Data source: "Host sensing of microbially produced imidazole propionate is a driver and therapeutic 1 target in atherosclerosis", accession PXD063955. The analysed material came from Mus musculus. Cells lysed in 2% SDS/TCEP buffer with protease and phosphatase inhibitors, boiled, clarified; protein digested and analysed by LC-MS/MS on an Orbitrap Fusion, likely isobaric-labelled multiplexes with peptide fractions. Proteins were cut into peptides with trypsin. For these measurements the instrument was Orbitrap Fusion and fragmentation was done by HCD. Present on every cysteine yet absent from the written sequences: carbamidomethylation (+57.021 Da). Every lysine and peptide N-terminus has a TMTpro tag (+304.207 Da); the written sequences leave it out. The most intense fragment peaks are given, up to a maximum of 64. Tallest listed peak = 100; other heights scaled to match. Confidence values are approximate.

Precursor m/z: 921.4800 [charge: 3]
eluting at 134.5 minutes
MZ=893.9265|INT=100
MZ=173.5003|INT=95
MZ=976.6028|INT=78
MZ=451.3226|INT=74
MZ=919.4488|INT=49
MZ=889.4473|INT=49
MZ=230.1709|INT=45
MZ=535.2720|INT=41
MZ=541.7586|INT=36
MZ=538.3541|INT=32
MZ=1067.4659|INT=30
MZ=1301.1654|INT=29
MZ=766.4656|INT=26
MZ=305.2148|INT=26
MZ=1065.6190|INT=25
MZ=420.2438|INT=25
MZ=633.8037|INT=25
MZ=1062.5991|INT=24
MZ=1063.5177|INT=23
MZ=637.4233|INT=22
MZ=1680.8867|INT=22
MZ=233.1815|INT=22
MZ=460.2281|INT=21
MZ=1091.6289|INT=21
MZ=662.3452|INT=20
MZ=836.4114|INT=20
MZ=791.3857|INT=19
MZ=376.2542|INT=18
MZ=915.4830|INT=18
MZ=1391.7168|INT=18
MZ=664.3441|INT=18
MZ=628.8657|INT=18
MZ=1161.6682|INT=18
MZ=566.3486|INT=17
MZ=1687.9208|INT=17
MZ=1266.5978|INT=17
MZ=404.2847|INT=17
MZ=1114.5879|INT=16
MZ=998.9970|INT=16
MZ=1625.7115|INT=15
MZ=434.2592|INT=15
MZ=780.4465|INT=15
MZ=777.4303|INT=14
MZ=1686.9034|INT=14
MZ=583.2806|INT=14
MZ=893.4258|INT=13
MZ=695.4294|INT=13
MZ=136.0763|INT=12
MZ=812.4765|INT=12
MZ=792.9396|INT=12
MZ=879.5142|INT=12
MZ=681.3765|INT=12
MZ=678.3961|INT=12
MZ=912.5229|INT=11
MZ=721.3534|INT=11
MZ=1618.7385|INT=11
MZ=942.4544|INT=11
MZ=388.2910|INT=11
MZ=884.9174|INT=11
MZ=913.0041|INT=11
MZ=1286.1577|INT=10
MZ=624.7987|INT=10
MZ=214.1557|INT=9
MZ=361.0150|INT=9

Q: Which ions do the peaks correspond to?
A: y1+ = 451.32, y2+ = 538.35, y3+ = 637.42, y4+ = 766.47, y6+ = 976.60, y7+ = 1091.63, y15++ = 1114.59, b1+ = 420.24, b2+ = 535.27, b3+ = 721.35, b7+ = 1067.47, b10++ = 836.41, b11++ = 893.93, b12++ = 942.45, b13++ = 999.00, b14++ = 1063.52, b11-H2O++ = 884.92, p-H2O+++ = 915.48, tag ion = 305.21

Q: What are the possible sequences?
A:
1. DDWSGSDGKDDPIEVSK, probability 99%
Another precursor seems to contribute: ACQLSVVVDDK, charge 2, m/z 921.52; its peaks: y2+ = 566.35, b3+ = 664.34, y3+ = 681.38, b4+ = 777.43, y4+ = 780.45, y5+ = 879.51, b7+ = 1062.60, y7+ = 1065.62, b8+ = 1161.67, b10+ = 1391.72